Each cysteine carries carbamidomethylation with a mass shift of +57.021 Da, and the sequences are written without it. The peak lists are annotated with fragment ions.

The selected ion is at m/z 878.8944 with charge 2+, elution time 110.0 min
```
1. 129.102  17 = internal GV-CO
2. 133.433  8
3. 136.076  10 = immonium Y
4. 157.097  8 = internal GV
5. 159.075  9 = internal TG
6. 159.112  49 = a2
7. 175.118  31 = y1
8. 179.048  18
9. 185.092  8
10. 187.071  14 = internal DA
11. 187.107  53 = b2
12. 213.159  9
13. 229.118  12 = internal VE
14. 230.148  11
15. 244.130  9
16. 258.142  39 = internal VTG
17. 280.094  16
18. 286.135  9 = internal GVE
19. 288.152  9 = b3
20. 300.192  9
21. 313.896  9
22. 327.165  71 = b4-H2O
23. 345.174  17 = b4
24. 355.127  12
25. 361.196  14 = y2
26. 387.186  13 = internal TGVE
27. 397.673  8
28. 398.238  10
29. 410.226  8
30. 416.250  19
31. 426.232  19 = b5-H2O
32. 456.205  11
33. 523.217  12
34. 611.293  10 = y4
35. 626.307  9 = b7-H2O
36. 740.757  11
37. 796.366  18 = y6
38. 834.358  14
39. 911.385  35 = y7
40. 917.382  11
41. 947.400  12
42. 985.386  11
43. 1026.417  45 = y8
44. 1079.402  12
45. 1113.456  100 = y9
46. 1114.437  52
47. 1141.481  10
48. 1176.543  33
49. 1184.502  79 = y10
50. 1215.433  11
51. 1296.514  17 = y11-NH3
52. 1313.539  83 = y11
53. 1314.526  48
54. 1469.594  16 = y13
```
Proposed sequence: SVTGVEASDDANSYWR (0.99)
Modifications: none
Explained intensity: 67%
Backbone bonds with an ion: 12 of 15
Source protein: Stromal cell-derived factor 2-like protein 1 (SDF2L1, Q9HCN8)
Position in protein: 68-83

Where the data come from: The sample was obtained from Homo sapiens. Sample details: material: colorectal tissue, microdissected cells (FFPE); clinical group: normal mucosa. Peptides were fragmented with HCD.